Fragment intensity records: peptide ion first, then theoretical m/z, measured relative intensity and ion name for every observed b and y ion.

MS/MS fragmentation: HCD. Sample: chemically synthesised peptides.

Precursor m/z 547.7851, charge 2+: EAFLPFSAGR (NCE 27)
175.119	1	y(1)+
201.087	13	b(2)+
232.140	1	y(2)+
303.178	1	y(3)+
317.669	23	y(6)++
348.155	28	b(3)+
374.211	4	y(7)++
390.210	4	y(4)+
447.745	1	y(8)++
461.239	3	b(4)+
537.278	4	y(5)+
558.292	1	b(5)+
634.331	100	y(6)+
705.361	1	b(6)+
747.415	8	y(7)+
894.483	6	y(8)+
965.520	1	y(9)+

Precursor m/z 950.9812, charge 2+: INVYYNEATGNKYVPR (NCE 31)
175.119	6	y(1)+
228.134	100	b(2)+
272.172	50	y(2)+
327.203	69	b(3)+
371.240	17	y(3)+
467.759	1	y(8)++
490.266	11	b(4)+
503.277	2	y(9)++
534.303	15	y(4)+
567.799	2	y(10)++
624.820	9	y(11)++
653.329	4	b(5)+
662.398	8	y(5)+
706.352	18	y(12)++
767.372	2	b(6)+
776.441	5	y(6)+
787.884	26	y(13)++
833.463	23	y(7)+
837.418	18	y(14)++
894.439	9	y(15)++
896.415	3	b(7)+
934.510	28	y(8)+
967.452	2	b(8)+
1005.548	37	y(9)+
1134.590	20	y(10)+
1248.633	48	y(11)+
1411.696	45	y(12)+
1530.722	3	b(13)+
1574.760	20	y(13)+
1629.791	3	b(14)+
1673.828	3	y(14)+

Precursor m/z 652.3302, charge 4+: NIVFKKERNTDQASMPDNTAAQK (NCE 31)
147.113	11	y(1)+
228.134	33	b(2)+
275.171	4	y(2)+
327.203	19	b(3)+
346.208	10	y(3)+
417.246	12	y(4)+
422.712	98	y(8)++
474.271	3	b(4)+
488.232	7	y(9)++
515.611	1	b(13)+++
518.293	9	y(5)+
544.622	5	b(14)+++
632.336	20	y(6)+
673.365	12	b(11)++
737.394	14	b(12)++
747.363	19	y(7)+
772.913	25	b(13)++
816.429	58	b(14)++
844.416	100	y(8)+
881.949	23	b(15)++
975.456	4	y(9)+
987.989	3	b(17)++
1062.488	3	y(10)+

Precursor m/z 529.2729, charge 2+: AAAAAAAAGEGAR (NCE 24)
143.081	20	b(2)+
175.119	6	y(1)+
214.119	47	b(3)+
285.156	60	b(4)+
303.178	12	y(3)+
356.193	61	b(5)+
387.199	7	y(9)++
422.717	4	y(10)++
427.230	59	b(6)+
432.220	10	y(4)+
458.236	14	y(11)++
489.242	66	y(5)+
498.267	35	b(7)+
560.279	61	y(6)+
569.304	21	b(8)+
631.316	84	y(7)+
702.353	100	y(8)+
755.368	6	b(10)+
773.390	67	y(9)+
844.427	27	y(10)+
915.464	10	y(11)+

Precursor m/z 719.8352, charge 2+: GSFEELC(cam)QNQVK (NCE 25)
145.061	2	b(2)+
147.113	28	y(1)+
246.181	17	y(2)+
292.129	7	b(3)+
374.240	10	y(3)+
388.690	2	y(6)++
421.172	19	b(4)+
445.232	2	y(7)++
488.283	25	y(4)+
509.753	2	y(8)++
550.214	19	b(5)+
574.274	7	y(9)++
616.341	29	y(5)+
647.808	18	y(10)++
663.298	17	b(6)+
776.372	100	y(6)+
823.329	6	b(7)+
889.456	70	y(7)+
951.388	5	b(8)+
1018.499	61	y(8)+
1065.431	3	b(9)+
1147.541	27	y(9)+
1193.489	4	b(10)+
1292.558	7	b(11)+
1294.610	3	y(10)+

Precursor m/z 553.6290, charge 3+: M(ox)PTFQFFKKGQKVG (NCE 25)
175.108	26	y(2)+
245.095	55	b(2)+
308.692	16	y(6)++
346.143	14	b(3)+
488.283	12	y(5)+
519.808	15	y(9)++
583.838	33	y(10)++
616.378	19	y(6)+
657.372	38	y(11)++
707.896	74	y(12)++
742.890	30	b(12)++
756.422	100	y(13)++

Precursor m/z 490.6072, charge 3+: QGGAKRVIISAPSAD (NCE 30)
134.045	100	y(1)+
186.087	3	b(2)+
205.082	48	y(2)+
243.109	1	b(3)+
292.114	4	y(3)+
314.146	2	b(4)+
389.167	12	y(4)+
405.751	3	b(8)++
462.293	8	b(9)++
505.809	7	b(10)++
541.327	69	b(11)++
589.854	12	b(12)++
598.342	2	b(6)+
633.370	53	b(13)++
668.888	8	b(14)++
697.410	1	b(7)+
810.494	4	b(8)+
923.578	5	b(9)+
1010.611	1	b(10)+
1081.648	12	b(11)+

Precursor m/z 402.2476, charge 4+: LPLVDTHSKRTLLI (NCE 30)
132.102	66	y(1)+
211.144	77	b(2)+
245.186	15	y(2)+
356.889	6	y(9)+++
416.907	23	b(11)+++
454.602	100	b(12)+++
484.306	22	y(8)++
492.296	7	b(13)+++
498.300	34	y(13)+++
534.830	48	y(9)++
538.324	8	b(5)+
592.343	36	y(10)++
624.857	35	b(11)++
641.878	100	y(11)++
681.399	32	b(12)++
698.420	72	y(12)++
743.514	11	y(6)+
830.546	26	y(7)+

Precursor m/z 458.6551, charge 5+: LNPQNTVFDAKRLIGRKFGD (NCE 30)
134.045	3	y(1)+
191.066	1	y(2)+
227.122	2	y(6)+++
228.134	16	b(2)+
311.669	2	y(5)++
325.187	1	b(3)+
338.135	1	y(3)+
396.722	1	y(7)++
397.244	1	y(10)+++
420.923	34	y(11)+++
453.246	3	b(4)+
459.265	14	y(12)+++
466.230	1	y(4)+
508.288	100	y(13)+++
531.314	3	y(9)++
541.311	33	y(14)+++
567.289	3	b(5)+
574.993	2	y(15)+++
595.362	6	y(10)++
613.008	1	y(16)+++
630.880	36	y(11)++
655.694	1	y(17)+++
668.336	3	b(6)+
688.394	47	y(12)++
761.928	63	y(13)++
792.436	1	y(7)+
811.462	11	y(14)++
861.986	1	y(15)++
905.520	1	y(8)+

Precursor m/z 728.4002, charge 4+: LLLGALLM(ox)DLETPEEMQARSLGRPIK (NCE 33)
147.113	3	y(1)+
227.175	37	b(2)+
340.259	3	b(3)+
397.281	2	b(4)+
468.318	15	b(5)+
537.959	34	y(14)+++
563.346	1	y(10)++
570.372	1	y(5)+
571.642	8	y(15)+++
581.402	11	b(6)+
628.866	6	y(11)++
693.388	15	y(12)++
739.705	2	y(19)+++
757.909	13	y(13)++
806.435	100	y(14)++
841.522	2	b(8)+
856.959	43	y(15)++
884.468	2	b(24)+++
895.475	3	y(24)+++
921.481	43	y(16)++
956.549	13	b(9)+
978.023	8	y(17)++
1035.536	16	y(18)++
1069.633	3	b(10)+
1109.054	9	y(19)++
1165.596	3	y(20)++
1198.675	3	b(11)+

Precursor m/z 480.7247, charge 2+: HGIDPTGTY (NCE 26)
182.081	100	y(1)+
195.088	6	b(2)+
283.129	32	y(2)+
308.172	7	b(3)+
311.153	6	b(6)++
340.150	5	y(3)+
390.188	10	b(8)++
423.199	60	b(4)+
520.251	25	b(5)+
538.251	5	y(5)+
621.299	54	b(6)+
678.321	80	b(7)+
779.368	87	b(8)+

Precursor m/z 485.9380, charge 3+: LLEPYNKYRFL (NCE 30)
132.102	2	y(1)+
227.175	18	b(2)+
279.170	2	y(2)+
356.218	1	b(3)+
363.719	1	y(5)++
420.740	6	y(6)++
435.271	7	y(3)+
502.272	11	y(7)++
550.798	100	y(8)++
598.335	24	y(4)+
615.319	19	y(9)++
662.856	1	b(10)++
671.861	21	y(10)++
726.430	10	y(5)+
840.473	15	y(6)+
1003.536	8	y(7)+
1100.589	12	y(8)+

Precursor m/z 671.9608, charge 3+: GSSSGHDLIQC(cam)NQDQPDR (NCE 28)
145.061	5	b(2)+
175.119	19	y(1)+
194.103	2	y(3)++
290.146	3	y(2)+
371.162	4	b(8)++
379.675	2	y(6)++
387.199	100	y(3)+
427.704	6	b(9)++
436.696	5	y(7)++
491.733	14	b(10)++
513.205	6	b(6)+
515.257	44	y(4)+
516.712	12	y(8)++
571.748	24	b(11)++
580.741	11	y(9)++
628.232	11	b(7)+
628.770	7	b(12)++
630.284	66	y(5)+
637.283	3	y(10)++
692.799	11	b(13)++
741.316	56	b(8)+
750.313	5	b(14)++
751.339	1	y(12)++
758.343	27	y(6)+
814.342	3	b(15)++
848.379	2	y(14)++
854.400	62	b(9)+
872.386	30	y(7)+
891.895	2	y(15)++
935.411	5	y(16)++
982.459	28	b(10)+
1032.416	31	y(8)+
1142.490	7	b(11)+
1160.475	8	y(9)+
1256.532	4	b(12)+

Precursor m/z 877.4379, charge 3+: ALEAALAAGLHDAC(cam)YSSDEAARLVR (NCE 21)
175.119	12	y(1)+
185.128	20	b(2)+
314.171	12	b(3)+
385.208	14	b(4)+
407.748	15	y(7)++
456.245	37	b(5)+
569.329	25	b(6)+
640.366	30	b(7)+
711.404	29	b(8)+
749.359	16	y(13)++
960.455	98	y(17)++
995.974	77	y(18)++
1031.492	100	y(19)++
1088.034	49	y(20)++
1123.553	25	y(21)++